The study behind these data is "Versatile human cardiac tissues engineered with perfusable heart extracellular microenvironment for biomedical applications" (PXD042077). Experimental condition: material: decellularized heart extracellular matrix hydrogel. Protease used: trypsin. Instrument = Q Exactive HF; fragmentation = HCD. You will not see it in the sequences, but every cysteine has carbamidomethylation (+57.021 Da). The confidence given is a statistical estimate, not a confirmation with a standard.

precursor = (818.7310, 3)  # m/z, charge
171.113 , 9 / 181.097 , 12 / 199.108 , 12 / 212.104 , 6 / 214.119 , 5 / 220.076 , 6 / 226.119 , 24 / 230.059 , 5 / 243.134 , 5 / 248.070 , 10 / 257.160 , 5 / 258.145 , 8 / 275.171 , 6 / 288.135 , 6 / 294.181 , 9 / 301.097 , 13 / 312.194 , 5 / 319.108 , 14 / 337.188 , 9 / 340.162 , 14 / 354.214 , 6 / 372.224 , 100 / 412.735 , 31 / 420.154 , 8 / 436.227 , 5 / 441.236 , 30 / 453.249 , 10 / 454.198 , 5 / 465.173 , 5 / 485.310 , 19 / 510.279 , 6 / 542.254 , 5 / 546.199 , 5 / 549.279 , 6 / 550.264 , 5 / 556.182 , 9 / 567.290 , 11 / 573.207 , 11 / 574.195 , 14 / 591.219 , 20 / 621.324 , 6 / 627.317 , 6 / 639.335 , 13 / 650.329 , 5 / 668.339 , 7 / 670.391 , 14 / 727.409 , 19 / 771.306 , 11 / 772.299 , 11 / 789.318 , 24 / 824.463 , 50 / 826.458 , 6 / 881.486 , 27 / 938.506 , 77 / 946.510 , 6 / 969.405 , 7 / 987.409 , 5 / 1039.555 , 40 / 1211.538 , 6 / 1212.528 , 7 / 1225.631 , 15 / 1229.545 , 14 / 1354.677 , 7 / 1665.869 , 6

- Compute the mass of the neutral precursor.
  2453.171 Da, from (m/z − 1.00728) × 3.

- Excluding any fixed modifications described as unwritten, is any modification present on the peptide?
  Negative.

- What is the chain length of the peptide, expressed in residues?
  A total of 24 residues.

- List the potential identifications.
  CSATGNPTPTLEWTGGPGGQLPQK (high, 99%)

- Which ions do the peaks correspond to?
  int. PT-CO = 171.113; int. PT-H2O = 181.097; int. PT = 199.108; int. NP = 212.104; a2 = 220.076; int. PQ = 226.119; b2-H2O = 230.059; int. LE = 243.134; b2 = 248.070; y2-H2O = 257.160; y2-NH3 = 258.145; y2 = 275.171; int. WT = 288.135; int. PTL-H2O = 294.181; b3-H2O = 301.097; int. PTL = 312.194; b3 = 319.108; int. PGGQ = 340.162; y3-H2O = 354.214; y3 = 372.224; y8++ = 412.735; b4 = 420.154; int. PTLE = 441.236; int. PGGQL = 453.249; y4 = 485.310; b6-H2O = 573.207; b6-NH3 = 574.195; b6 = 591.219; int. PTLEW = 627.317; int. PTPTLE = 639.335; y6 = 670.391; y7 = 727.409; b8-H2O = 771.306; b8-NH3 = 772.299; b8 = 789.318; y8 = 824.463; y9 = 881.486; y10 = 938.506; b10-H2O = 969.405; y11 = 1039.555; b12-H2O = 1211.538; b12-NH3 = 1212.528; y12 = 1225.631; b12 = 1229.545; y13 = 1354.677; y16 = 1665.869

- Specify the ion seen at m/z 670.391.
  You are looking at y6 at m/z 670.391, which corresponds to the last 6 residues (GQLPQK), charge 1+.

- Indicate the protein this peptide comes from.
  Basement membrane-specific heparan sulfate proteoglycan core protein (A0A481BCW8), residues 1891 to 1914; number of other genes with the same peptide: 14.